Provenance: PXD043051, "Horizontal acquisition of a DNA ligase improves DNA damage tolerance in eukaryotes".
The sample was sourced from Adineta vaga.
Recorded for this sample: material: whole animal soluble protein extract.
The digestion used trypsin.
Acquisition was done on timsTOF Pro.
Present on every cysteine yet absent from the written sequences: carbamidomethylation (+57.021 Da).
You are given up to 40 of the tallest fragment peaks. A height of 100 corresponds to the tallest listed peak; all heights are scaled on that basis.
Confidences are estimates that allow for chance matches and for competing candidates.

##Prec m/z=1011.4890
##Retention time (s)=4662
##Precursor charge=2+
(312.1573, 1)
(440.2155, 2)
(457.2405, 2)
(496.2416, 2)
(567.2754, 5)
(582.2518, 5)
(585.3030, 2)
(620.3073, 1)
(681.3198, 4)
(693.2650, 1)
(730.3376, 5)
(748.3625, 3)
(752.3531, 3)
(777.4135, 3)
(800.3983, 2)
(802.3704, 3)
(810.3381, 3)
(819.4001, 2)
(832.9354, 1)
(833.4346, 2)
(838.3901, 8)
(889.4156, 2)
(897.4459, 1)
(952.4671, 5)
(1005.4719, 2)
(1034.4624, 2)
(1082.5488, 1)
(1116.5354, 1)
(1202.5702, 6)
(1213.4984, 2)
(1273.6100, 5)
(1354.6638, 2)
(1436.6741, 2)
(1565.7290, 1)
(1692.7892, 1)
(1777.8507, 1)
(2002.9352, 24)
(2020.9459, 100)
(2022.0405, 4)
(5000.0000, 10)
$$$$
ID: QSLQQYASYLSAVEDYR with an M+1 precursor - 0.90
Mods: none | Molecular formula: C89H133N23O31 | Monoisotopic mass: 2019.9538 Da | Bonds covered: 9 of 16 | Neutral mass: 2020.963 Da (M+1 peak) | Order not shown by the fragments: Q1-L3, S8-Y9, L10-S11, E14-R17
Matched peaks: 838.3901 = y14-NH3^2; 1202.5702 = y10; 1273.6100 = y11; 582.2518 = y4; 952.4671 = y8; 681.3198 = y5; 748.3625 = b6; 752.3531 = y6; 802.3704 = b7-NH3; 585.3030 = b5; 819.4001 = b7; 457.2405 = b4; 1436.6741 = y12; 440.2155 = b4-NH3; 1692.7892 = y14; 312.1573 = b3-NH3